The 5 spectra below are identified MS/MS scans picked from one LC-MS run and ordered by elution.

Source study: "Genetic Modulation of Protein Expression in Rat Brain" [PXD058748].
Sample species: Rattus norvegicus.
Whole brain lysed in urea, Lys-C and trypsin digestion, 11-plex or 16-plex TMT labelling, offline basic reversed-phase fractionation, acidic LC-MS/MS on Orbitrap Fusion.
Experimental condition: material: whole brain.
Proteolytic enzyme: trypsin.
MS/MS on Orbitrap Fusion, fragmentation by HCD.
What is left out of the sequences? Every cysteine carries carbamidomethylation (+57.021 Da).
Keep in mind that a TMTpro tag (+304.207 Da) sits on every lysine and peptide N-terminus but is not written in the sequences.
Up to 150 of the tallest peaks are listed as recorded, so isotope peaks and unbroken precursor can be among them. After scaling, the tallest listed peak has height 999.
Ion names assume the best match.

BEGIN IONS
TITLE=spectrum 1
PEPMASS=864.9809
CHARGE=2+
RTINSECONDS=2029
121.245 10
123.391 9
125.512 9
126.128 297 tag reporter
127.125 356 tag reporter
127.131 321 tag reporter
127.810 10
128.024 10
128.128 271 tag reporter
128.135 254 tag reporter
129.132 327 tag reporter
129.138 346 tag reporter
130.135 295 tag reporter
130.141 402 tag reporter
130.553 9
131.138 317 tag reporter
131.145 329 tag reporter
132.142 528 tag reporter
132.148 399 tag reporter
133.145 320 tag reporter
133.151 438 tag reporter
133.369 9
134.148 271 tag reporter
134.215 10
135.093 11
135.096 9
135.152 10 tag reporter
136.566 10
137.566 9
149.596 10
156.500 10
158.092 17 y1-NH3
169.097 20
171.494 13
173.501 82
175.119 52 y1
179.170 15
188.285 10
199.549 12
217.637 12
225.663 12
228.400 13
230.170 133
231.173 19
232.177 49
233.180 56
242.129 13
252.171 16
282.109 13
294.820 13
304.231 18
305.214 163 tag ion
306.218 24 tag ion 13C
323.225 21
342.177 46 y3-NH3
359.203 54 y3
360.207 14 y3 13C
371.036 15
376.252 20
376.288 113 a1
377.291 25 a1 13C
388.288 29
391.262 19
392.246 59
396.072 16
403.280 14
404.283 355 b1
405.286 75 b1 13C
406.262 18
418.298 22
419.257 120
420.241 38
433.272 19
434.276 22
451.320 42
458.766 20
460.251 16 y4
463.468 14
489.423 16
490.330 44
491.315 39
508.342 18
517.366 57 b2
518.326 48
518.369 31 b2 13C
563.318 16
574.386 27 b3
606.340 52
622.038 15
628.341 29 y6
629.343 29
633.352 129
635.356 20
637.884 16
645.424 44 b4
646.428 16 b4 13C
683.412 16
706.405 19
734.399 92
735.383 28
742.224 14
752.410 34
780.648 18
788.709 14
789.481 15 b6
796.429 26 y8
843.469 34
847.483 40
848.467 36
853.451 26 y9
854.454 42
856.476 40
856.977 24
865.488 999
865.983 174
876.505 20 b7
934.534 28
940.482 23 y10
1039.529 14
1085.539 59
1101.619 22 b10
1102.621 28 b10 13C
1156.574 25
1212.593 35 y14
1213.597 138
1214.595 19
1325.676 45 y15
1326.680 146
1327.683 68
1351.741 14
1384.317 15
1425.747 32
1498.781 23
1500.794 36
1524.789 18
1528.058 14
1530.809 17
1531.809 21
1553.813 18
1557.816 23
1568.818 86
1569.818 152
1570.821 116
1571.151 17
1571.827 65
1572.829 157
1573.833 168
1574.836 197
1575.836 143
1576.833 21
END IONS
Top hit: VLGAGSSGPAPATPSR, probability 99%
PTMs: only the fixed ones
Chemical formula: C68[13C]7H126N20[15N]2O24
Calculated mass: 1727.9491 Da

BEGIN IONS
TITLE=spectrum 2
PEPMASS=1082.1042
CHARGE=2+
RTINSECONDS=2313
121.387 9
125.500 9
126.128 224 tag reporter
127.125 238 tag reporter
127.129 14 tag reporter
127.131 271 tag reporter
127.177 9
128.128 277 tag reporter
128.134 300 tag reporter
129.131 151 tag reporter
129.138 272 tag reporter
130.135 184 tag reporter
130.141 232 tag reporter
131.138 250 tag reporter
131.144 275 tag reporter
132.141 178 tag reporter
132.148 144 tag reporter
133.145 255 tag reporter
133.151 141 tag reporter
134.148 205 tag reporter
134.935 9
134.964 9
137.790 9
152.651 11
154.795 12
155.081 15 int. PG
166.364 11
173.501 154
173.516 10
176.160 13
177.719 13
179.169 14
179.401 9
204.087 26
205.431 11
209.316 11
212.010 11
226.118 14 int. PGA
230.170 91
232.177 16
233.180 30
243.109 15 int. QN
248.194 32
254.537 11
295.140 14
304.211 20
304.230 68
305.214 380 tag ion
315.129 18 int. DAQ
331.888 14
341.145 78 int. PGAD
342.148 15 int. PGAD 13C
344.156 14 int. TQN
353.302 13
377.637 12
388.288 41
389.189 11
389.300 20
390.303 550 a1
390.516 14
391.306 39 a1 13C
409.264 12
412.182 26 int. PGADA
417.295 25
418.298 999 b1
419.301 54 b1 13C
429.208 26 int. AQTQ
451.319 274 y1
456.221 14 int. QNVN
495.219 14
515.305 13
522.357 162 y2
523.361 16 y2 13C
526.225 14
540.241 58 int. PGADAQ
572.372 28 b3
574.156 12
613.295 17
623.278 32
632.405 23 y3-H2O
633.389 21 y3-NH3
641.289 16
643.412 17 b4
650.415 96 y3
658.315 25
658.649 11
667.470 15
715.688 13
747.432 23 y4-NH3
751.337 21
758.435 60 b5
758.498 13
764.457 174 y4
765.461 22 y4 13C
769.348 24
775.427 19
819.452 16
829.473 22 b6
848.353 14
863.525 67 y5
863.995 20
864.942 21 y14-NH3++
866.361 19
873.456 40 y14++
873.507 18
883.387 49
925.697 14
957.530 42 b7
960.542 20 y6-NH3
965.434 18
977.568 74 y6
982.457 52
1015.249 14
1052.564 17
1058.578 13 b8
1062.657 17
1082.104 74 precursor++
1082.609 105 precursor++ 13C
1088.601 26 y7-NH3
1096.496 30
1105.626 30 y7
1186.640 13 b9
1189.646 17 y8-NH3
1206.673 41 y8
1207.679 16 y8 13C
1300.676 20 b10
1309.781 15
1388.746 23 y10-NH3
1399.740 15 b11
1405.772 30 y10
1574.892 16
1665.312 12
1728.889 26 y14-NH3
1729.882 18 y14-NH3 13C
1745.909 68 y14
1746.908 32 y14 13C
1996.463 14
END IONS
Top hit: IPGADAQTQNVNQAK, probability 99%
PTMs: only the fixed ones
Chemical formula: C80[13C]14H157N23[15N]4O30
Calculated mass: 2162.1941 Da

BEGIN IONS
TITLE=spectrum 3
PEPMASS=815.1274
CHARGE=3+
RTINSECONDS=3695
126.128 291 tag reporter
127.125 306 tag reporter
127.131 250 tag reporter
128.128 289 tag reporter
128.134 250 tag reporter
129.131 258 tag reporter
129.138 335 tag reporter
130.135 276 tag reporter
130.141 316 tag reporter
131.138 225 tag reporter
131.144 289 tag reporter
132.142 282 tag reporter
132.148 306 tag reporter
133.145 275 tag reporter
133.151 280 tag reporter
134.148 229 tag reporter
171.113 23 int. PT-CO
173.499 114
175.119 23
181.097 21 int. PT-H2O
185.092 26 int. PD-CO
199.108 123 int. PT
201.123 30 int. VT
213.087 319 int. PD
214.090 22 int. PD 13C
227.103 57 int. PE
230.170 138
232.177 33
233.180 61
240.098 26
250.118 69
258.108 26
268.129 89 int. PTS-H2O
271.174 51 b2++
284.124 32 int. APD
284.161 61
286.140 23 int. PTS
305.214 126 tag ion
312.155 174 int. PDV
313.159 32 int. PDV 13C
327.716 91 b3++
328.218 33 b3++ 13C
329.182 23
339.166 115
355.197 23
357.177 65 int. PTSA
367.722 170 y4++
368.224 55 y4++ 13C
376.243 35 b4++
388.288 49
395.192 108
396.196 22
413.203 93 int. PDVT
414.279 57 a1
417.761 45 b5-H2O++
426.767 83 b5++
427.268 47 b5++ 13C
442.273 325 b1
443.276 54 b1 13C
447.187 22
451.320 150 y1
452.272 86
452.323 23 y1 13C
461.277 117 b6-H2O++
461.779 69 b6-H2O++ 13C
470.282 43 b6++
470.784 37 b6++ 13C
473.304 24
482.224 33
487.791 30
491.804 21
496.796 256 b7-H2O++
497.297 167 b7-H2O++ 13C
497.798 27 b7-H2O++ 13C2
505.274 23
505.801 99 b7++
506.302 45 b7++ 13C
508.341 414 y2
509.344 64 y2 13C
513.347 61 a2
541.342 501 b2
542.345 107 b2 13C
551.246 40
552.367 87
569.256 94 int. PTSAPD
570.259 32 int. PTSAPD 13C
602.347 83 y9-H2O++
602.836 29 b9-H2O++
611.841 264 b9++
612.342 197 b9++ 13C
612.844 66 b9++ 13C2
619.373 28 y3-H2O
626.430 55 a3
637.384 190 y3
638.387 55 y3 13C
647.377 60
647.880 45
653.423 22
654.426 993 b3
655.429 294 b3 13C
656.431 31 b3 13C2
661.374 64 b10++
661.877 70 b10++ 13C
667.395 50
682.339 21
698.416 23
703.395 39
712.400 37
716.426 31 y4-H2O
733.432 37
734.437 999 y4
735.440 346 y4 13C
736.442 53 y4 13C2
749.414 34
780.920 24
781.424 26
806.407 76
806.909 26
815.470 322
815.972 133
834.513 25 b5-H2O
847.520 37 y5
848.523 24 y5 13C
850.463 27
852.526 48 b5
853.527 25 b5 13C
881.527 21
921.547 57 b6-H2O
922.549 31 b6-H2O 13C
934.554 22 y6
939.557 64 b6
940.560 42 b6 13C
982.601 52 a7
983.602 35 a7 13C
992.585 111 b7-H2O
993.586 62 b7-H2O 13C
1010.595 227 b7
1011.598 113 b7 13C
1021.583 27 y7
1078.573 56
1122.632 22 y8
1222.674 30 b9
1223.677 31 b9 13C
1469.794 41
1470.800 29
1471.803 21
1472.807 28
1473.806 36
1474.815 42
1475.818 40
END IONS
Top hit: HVLPTSAPDVTSSLPEGK, probability 99%
PTMs: only the fixed ones
Chemical formula: C96[13C]14H181N23[15N]4O34
Calculated mass: 2442.3615 Da

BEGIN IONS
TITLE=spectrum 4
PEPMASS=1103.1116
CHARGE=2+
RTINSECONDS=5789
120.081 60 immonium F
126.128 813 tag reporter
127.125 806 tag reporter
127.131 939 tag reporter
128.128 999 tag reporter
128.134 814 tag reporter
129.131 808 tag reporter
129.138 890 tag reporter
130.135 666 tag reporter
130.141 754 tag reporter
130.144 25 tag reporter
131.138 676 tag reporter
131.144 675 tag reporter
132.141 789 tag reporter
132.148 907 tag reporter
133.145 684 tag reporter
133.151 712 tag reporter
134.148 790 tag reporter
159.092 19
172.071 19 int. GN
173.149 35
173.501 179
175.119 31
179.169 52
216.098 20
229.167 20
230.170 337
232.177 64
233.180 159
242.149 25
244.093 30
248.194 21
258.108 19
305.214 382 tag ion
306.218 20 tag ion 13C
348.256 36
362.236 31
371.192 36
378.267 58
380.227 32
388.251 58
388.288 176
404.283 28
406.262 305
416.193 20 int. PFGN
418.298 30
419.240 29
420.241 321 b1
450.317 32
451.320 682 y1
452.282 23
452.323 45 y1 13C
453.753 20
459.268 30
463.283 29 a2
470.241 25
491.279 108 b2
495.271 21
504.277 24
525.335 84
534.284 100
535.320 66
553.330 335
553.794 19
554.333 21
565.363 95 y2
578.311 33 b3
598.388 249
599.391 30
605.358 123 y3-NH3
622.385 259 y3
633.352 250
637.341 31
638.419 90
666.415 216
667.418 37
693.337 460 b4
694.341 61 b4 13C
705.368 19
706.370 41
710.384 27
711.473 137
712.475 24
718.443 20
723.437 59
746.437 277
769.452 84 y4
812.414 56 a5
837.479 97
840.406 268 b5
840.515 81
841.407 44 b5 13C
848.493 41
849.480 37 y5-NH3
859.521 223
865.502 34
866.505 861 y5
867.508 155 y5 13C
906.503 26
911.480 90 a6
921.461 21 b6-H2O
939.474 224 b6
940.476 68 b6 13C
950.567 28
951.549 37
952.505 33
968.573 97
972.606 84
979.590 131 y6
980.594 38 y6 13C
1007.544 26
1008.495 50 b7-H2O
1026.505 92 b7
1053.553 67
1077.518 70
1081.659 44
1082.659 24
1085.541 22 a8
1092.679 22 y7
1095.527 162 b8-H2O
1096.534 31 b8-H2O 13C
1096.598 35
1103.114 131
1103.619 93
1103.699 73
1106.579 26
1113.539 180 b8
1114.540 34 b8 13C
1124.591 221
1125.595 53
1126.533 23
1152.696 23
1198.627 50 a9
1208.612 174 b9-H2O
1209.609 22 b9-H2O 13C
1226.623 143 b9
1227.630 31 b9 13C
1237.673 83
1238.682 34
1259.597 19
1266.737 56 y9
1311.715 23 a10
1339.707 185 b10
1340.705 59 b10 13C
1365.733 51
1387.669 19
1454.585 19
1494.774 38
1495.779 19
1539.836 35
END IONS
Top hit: DASDFVSSLLPFGNK, probability 90%
PTMs: only the fixed ones
Chemical formula: C88[13C]14H159N19[15N]4O30
Calculated mass: 2204.1974 Da

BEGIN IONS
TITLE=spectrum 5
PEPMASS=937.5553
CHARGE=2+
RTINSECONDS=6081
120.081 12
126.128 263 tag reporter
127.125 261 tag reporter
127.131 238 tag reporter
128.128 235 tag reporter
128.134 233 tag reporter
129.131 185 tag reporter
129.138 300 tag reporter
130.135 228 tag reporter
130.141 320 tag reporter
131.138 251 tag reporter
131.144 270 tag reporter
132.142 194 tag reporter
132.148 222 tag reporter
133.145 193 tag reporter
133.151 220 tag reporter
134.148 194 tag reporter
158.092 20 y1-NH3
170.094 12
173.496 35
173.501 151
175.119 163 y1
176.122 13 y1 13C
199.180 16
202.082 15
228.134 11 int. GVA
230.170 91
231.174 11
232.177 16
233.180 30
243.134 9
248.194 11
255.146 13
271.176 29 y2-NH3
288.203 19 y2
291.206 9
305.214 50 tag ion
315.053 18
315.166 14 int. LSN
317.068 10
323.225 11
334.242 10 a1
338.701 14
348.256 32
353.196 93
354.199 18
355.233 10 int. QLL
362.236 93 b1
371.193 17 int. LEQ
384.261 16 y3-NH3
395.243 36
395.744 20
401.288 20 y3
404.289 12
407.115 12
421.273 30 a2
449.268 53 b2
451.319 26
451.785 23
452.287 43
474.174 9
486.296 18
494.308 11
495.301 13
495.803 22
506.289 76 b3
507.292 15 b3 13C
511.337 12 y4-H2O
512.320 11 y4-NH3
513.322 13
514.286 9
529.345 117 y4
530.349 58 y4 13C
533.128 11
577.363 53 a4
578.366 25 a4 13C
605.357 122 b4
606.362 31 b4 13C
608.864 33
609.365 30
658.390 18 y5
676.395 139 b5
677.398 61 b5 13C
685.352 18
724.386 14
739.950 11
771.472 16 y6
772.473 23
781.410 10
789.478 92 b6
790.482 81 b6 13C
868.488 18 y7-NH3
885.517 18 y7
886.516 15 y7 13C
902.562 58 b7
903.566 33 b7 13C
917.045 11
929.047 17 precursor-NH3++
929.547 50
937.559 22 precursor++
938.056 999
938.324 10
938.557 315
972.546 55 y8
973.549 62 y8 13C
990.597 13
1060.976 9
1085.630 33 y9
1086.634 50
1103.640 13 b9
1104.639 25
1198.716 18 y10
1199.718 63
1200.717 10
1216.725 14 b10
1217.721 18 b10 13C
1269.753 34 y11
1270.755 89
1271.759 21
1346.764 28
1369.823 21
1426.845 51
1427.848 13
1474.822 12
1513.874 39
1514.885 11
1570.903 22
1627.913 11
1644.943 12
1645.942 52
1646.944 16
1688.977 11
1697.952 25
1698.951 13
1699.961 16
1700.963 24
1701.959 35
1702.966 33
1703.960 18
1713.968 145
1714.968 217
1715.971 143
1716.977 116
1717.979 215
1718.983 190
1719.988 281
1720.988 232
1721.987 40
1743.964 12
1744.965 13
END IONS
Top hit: GSGVALLSNLEQLLR, probability 99%
PTMs: only the fixed ones
Chemical formula: C76[13C]7H145N21[15N]2O25
Calculated mass: 1873.0958 Da